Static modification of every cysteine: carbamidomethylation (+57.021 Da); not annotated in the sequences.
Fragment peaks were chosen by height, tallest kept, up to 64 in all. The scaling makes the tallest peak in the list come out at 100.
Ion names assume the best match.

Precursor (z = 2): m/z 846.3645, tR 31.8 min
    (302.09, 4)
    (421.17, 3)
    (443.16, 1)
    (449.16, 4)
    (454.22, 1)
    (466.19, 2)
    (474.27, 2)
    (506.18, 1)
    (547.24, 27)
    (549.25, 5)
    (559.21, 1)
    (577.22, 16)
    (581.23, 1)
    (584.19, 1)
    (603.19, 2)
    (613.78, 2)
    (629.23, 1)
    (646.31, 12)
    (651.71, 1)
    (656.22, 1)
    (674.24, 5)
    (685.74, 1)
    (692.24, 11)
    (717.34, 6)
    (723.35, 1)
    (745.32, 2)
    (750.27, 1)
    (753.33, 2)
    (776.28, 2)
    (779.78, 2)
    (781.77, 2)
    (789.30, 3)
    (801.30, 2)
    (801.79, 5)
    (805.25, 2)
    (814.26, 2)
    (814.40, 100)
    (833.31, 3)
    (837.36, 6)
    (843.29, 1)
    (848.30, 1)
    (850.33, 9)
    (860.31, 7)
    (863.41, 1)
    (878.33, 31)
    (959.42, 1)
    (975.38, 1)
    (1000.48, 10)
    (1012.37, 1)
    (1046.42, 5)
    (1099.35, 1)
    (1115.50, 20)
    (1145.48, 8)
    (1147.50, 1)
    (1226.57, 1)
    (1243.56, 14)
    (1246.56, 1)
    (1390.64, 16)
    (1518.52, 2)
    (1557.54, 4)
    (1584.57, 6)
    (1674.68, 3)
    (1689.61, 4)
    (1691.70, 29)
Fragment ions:
| m/z | ion |
|---|---|
| 302.09 | b3 |
| 421.17 | a4 |
| 449.16 | b4 |
| 454.22 | int. PAVGE |
| 547.24 | y5 |
| 549.25 | y10-18^2 |
| 559.21 | b5-18 |
| 577.22 | b5 |
| 613.78 | y11-17^2 |
| 646.31 | y6 |
| 674.24 | b6-18 |
| 692.24 | b6 |
| 717.34 | y7 |
| 753.33 | y13^2 |
| 814.40 | y8 |
| 837.36 | p-18^2 |
| 850.33 | a7 |
| 860.31 | b7-18 |
| 878.33 | b7 |
| 975.38 | b8 |
| 1000.48 | y9 |
| 1046.42 | b9 |
| 1115.50 | y10 |
| 1145.48 | b10 |
| 1243.56 | y11 |
| 1390.64 | y12 |
ID: DADFQDWPAVGEGER
Estimated confidence: 0.99
Could also be: -
PTMs: none; Chemical formula: C73H102N20O27; Error: -4.7 ppm; Matched intensity: 77%; Precursor neutral mass: 1690.714 Da; Residues whose order the peaks leave open: D1-A2, G11-R15

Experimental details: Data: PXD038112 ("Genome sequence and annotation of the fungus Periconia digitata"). The origin of the sample is Periconia digitata. Experimental condition: strain: Y3 (CNCM I-4278); material: mycelium. Cleaved with trypsin. Instrument for these spectra: timsTOF Pro.